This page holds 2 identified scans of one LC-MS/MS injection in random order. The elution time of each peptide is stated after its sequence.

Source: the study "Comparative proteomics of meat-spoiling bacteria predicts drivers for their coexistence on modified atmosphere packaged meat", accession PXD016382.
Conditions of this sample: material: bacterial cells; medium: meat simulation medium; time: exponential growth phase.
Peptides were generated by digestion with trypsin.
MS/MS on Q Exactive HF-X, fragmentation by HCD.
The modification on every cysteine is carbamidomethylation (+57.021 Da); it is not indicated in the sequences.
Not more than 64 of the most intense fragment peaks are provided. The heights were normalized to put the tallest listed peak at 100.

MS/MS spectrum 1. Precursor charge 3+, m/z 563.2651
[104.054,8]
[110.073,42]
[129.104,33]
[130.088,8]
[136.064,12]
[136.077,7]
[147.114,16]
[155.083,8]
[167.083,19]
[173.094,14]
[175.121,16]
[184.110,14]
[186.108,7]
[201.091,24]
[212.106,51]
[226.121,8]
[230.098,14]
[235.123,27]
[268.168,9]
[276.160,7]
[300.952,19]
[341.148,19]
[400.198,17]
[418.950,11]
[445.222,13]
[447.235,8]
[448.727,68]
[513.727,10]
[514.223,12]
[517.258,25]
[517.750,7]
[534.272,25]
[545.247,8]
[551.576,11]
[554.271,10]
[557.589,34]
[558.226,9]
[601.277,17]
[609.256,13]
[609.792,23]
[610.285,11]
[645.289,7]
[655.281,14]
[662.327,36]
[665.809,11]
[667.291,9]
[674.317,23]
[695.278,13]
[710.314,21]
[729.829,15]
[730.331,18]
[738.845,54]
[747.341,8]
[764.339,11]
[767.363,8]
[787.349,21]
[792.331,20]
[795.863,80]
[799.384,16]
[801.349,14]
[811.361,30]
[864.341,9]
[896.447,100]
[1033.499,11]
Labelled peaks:
175.121  y1 +R
447.235  y4 +QSG
534.272  y5 +S
662.327  y6 +Q
799.384  y7 +H
400.198  y7^2+
896.447  y8 +P
448.727  y8^2+
1033.499  y9 +H
517.258  y9^2+
609.792  y11^2+ +NA
674.317  y12^2+ +E
738.845  y13^2+ +E
795.863  y14^2+ +N
212.106  b2 +PN
341.148  b3 +E
655.281  b6 +ENA
792.331  b7 +H
513.727  b9^2+ +PH
645.289  y6-NH3
601.277  y11-NH3^2+
665.809  y12-NH3^2+
729.829  y13-H2O^2+
730.331  y13-NH3^2+
787.349  y14-NH3^2+
184.110  a2
764.339  a7
557.589  prec-NH3^3+
235.123  int. HP
110.073  immonium H
ID: PNEENAHPHQSQSGR (near certain, 99%)
RT: 26.4 min

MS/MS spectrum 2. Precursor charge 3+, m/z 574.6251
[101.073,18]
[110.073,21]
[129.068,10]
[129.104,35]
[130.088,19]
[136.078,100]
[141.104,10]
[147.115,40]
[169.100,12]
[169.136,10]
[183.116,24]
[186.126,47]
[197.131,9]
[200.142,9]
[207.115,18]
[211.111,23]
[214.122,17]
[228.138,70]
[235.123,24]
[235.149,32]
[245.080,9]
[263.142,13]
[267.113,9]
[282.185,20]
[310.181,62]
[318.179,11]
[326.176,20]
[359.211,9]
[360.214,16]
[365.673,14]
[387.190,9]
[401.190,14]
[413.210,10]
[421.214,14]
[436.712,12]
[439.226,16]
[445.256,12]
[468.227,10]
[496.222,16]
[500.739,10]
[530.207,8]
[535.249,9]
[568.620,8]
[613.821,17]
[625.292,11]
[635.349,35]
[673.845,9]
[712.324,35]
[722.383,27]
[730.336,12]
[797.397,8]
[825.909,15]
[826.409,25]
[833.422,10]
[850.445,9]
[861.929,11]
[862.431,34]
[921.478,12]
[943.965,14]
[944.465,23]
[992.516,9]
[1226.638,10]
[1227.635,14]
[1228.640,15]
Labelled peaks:
147.115  y1 +K
310.181  y2 +Y
439.226  y3 +E
635.349  y5 +PV
318.179  y5^2+
722.383  y6 +S
850.445  y7 +Q
921.478  y8 +A
992.516  y9 +A
1226.638  y11 +PH
613.821  y11^2+
797.397  y14^2+ +TEH
825.909  y15^2+ +G
129.068  b2 +AG
496.222  b5 +TEH
730.336  b7 +PH
365.673  b7^2+
401.190  b8^2+ +A
436.712  b9^2+ +A
500.739  b10^2+ +Q
129.104  y1-H2O
130.088  y1-NH3
421.214  y3-H2O
211.111  y3-H2O^2+
833.422  y7-NH3
673.845  y12-NH3^2+
712.324  b7-H2O
535.249  b11-H2O^2+
101.073  a2
468.227  a5
568.620  prec-H2O^3+
169.136  int. PV-CO
197.131  int. PV
235.123  int. HP
267.113  int. EH
326.176  int. PVE
413.210  int. SPVE
110.073  immonium H
136.078  immonium Y
826.409  y15^2+ M+1
1227.635  y11 M+1
1228.640  y11 M+2
ID: AGTEHPHAAQSPVEYK (near certain, 99%)
RT: 35.6 min